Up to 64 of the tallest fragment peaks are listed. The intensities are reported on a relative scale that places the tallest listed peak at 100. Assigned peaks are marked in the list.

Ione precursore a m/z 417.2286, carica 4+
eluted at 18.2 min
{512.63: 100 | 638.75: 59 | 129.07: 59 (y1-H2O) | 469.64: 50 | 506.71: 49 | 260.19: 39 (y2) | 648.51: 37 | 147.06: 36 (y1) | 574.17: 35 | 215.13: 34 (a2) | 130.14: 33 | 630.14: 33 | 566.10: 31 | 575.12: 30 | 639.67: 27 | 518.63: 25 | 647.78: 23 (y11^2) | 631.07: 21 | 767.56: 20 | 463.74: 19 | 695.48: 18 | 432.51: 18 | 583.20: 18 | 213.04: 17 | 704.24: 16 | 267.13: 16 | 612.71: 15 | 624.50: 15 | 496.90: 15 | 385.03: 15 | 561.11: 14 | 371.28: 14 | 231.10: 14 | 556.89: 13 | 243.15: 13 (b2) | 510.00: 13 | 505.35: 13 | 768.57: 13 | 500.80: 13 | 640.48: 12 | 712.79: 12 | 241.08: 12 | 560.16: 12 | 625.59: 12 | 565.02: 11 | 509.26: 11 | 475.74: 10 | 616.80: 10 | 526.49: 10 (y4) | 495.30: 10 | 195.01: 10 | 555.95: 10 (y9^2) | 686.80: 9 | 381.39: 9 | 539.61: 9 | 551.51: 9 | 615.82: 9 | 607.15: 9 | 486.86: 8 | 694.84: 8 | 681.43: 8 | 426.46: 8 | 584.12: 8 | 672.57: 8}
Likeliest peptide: IEEALRADKNHEIK
Confidence: 99%
Mods: none
Chemical formula: C71H120N22O24
Error: +0.4 ppm
Explained intensity: 17%
Residues whose order the peaks leave open: I1-E2, A4-L5, R6-N10, H11-E12

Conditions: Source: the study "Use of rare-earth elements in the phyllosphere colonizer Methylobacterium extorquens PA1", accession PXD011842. Source species: Methylorubrum extorquens PA1. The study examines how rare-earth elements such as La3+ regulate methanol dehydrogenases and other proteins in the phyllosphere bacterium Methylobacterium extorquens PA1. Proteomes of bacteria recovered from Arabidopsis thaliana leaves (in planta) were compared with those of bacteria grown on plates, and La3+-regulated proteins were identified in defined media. Conditions of this sample: strain: PA1; material: bacterial cells. The digest was prepared with trypsin. These are HCD spectra acquired on Orbitrap Fusion. The fragment scans are low resolution (about ±0.5 m/z).